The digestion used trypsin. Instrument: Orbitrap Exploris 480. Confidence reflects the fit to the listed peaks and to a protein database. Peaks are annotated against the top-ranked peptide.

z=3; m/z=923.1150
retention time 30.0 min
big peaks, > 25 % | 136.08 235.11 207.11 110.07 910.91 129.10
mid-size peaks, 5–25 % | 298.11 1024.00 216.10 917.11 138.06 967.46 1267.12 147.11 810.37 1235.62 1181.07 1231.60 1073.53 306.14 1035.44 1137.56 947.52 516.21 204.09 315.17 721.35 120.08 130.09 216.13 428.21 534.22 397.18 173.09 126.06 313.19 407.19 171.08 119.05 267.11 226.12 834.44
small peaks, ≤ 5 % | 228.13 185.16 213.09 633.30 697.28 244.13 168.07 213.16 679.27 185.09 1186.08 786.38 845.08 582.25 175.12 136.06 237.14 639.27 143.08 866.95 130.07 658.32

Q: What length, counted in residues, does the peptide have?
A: Peptide length = 25 residues.

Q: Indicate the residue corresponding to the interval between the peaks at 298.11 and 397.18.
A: A gap of 99.07 fits valine (V), residue mass 99.07.

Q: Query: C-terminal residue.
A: Lysine (K)

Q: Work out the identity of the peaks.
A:
immonium H 110.07
y1-18 129.10
y1-17 130.09
immonium Y 136.08
internal AA 143.08
y1 147.11
internal AT 173.09
internal PS 185.09
internal VL-28 185.16
a2 207.11
internal VL 213.16
internal SQ 216.10
internal SK 216.13
internal QV 228.13
b2 235.11
internal HV 237.14
internal KD 244.13
internal EH 267.11
y2 298.11
b3 306.14
internal PSK 313.19
internal SQV 315.17
y3 397.18
b4 407.19
internal PSKD 428.21
y10^2 582.25
y5 633.30
internal PSKDVM 658.32
b7 721.35
b8 834.44
y23^3 845.08
b16^2 866.95
y16^2 910.91
parent-18^3 917.11
b9 947.52
y17^2 967.46
y18^2 1024.00
y9 1035.44
y19^2 1073.53
y20^2 1137.56
y21^2 1181.07
b22^2 1186.08
y22^2 1231.60
b23^2 1235.62
y23^2 1267.12

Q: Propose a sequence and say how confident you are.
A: YAATSQVLLPSKDVMQGTDEHVVC(triox)K
P(correct): 90%